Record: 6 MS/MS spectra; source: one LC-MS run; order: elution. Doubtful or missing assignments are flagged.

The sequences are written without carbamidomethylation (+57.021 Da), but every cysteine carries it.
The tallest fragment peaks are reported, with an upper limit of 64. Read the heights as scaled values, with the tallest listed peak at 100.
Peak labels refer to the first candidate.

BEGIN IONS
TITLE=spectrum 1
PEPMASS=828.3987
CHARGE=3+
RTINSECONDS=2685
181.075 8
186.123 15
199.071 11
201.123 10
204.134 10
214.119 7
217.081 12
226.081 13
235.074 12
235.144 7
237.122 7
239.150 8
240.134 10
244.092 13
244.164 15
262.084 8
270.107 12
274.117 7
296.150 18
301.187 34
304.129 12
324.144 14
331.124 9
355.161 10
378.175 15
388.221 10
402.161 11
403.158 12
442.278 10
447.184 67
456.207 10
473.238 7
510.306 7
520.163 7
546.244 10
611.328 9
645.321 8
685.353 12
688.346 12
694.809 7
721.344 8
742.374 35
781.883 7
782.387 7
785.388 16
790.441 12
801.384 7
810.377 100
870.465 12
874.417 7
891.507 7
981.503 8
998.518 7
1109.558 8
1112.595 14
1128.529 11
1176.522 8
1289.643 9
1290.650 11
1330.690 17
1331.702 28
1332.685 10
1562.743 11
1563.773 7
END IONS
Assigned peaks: nothing assigned
ID: unidentified

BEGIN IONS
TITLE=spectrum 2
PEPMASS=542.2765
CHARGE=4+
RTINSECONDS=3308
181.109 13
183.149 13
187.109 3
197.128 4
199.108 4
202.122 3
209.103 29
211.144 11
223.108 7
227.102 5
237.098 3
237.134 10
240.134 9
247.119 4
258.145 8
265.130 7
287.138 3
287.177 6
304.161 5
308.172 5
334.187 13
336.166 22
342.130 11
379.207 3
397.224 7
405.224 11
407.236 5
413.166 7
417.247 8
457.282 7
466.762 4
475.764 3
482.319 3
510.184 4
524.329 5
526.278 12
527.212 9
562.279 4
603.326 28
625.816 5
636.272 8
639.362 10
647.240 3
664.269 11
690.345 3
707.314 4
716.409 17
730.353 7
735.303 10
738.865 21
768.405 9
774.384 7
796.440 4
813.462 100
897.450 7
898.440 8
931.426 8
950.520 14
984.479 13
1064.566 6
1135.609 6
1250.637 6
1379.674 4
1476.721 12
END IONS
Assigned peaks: 304.161 y_2 +ER | 417.247 y_3 +I | 603.326 y_4 +W | 716.409 y_5 +L | 813.462 y_6 +P | 407.236 y_6²⁺ | 950.520 y_7 +H | 475.764 y_7²⁺ | 1064.566 y_8 +N | 1135.609 y_9 +A | 379.207 y_9³⁺ | 1250.637 y_10 +D | 625.816 y_10²⁺ | 1379.674 y_11 +E | 1476.721 y_12 +P | 738.865 y_12²⁺ | 774.384 y_13²⁺ +A | 562.279 y_14³⁺ +H | 287.138 y_2-NH3 | 796.440 y_6-NH3 | 466.762 y_7-H2O²⁺ | 730.353 y_12-NH3²⁺ | 898.440 b_9-H2O | 258.145 a_3 | 181.109 int. HA-CO | 183.149 int. IP-CO | 197.128 int. PV | 199.108 int. PE-CO | 209.103 int. HA | 211.144 int. IP | 227.102 int. PE | 237.134 int. VH | 308.172 int. VHA | 334.187 int. PVH | 342.130 int. PED | 397.224 int. PLW | 405.224 int. PVHA | 413.166 int. APED | 527.212 int. PEDAN | 664.269 int. PEDANH
ID: N(+0.98)GIPVHAPEDANHPLWIER
How sure: likely, 80%
Close rivals: NGIPVHAPEDANHPLWIER selected as M+1 [long shot, 10%]

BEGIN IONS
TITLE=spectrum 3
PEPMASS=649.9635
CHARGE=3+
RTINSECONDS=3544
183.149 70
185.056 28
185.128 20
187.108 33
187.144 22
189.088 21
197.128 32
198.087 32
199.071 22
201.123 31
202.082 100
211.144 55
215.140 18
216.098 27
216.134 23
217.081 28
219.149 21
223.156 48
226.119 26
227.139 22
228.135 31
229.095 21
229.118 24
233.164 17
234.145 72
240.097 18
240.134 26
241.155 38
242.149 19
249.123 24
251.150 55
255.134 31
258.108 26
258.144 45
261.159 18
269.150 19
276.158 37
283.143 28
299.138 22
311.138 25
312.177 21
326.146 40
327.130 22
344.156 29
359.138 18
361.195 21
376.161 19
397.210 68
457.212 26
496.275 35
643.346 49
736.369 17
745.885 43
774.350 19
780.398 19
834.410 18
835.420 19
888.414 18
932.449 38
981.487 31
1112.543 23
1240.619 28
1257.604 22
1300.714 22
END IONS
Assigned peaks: 234.145 y_2 +SK | 397.210 y_3 +Y | 496.275 y_4 +V | 643.346 y_5 +F | 932.449 y_8 +GS(-18.01)Y | 216.098 b_2 +NT | 344.156 b_3 +Q | 216.134 y_2-H2O | 198.087 b_2-H2O | 199.071 b_2-NH3 | 326.146 b_3-H2O | 327.130 b_3-NH3 | 457.212 int. PIMD
ID: NTQPIMDTDGS(-18.01)YFVYSK
How sure: long shot, 30%

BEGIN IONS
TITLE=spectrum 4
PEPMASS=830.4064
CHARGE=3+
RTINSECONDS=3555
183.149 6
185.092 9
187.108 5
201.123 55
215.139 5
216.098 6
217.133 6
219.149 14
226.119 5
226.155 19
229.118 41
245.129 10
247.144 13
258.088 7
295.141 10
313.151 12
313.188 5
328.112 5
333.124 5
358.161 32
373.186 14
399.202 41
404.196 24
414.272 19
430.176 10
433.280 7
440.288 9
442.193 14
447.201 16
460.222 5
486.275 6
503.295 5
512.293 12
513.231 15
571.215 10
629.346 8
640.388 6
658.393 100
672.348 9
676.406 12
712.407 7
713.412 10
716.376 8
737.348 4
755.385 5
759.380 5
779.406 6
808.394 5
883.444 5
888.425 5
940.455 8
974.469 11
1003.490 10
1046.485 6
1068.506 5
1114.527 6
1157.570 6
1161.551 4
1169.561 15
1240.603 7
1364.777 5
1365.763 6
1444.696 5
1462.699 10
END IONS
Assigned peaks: 404.196 y_3 +PCK | 629.346 y_5 +PK | 716.376 y_6 +S | 1003.490 y_9 +GTE | 1462.699 y_13 | 1114.527 y_10-NH3 | 1444.696 y_13-H2O | 215.139 a_2
ID: ELELPSQEVPSFQGTESPKPCK selected as M+2
How sure: long shot, 35%
Close rivals: ELELPSQ(+0.98)EVPSFQGTESPKPCK selected as M+1 [long shot, 20%]

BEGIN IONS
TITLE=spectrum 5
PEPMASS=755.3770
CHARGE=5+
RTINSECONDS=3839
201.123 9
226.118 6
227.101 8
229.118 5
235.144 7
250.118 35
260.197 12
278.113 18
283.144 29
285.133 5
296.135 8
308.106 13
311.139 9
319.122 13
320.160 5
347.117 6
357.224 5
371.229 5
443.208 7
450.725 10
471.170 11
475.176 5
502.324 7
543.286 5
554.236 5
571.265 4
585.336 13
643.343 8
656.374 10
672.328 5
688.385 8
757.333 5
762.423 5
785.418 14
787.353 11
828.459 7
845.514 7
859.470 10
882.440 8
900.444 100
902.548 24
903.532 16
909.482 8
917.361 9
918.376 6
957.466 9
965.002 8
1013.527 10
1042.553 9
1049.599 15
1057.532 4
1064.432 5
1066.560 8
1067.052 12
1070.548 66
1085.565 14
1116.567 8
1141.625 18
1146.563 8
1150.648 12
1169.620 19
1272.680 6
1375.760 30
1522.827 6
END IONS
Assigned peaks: 260.197 y_2 +IK | 502.324 y_4 +LE | 845.514 y_8 | 1049.599 y_10 +FG | 1150.648 y_11 +T | 201.123 b_2 +IS | 357.224 b_3 +R | 371.229 y_3-H2O
ID: ISRMEAEDLGIYFCSQTTHVPWTFGGGTKLEIK selected as M+1
How sure: likely, 80%
Close rivals: ISRMEAEDLGIYFCSQ(+0.98)TTHVPWTFGGGTKLEIK [long shot, 5%]

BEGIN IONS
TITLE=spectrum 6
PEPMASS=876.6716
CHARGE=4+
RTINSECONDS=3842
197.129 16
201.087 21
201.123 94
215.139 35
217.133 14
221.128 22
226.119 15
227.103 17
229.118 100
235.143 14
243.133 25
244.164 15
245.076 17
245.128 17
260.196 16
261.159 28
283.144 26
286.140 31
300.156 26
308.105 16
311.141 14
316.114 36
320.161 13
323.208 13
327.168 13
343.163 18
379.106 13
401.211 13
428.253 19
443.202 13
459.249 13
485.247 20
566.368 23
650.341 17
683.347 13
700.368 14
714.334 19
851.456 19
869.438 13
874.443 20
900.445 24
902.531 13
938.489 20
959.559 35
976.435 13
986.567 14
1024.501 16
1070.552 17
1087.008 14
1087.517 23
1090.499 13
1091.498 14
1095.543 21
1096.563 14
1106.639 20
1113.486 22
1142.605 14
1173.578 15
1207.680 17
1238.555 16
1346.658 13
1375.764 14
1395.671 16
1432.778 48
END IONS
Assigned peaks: 260.196 y_2 +IK | 902.531 y_9 | 1375.764 y_13 | 459.249 y_13³⁺ | 938.489 y_17²⁺ | 1095.543 y_19²⁺ +WQ | 229.118 b_2 +VE | 300.156 b_3 +A | 714.334 b_7 | 201.123 a_2 | 286.140 int. DLG | 316.114 int. AED | 327.168 int. PQT
ID: VEAEDLGIYYCWQN(+0.98)THFPQTFGGGTKLEIK selected as M+1
How sure: toss-up, 60%

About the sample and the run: Enzyme: trypsin. How were the spectra acquired? On Q Exactive, using HCD.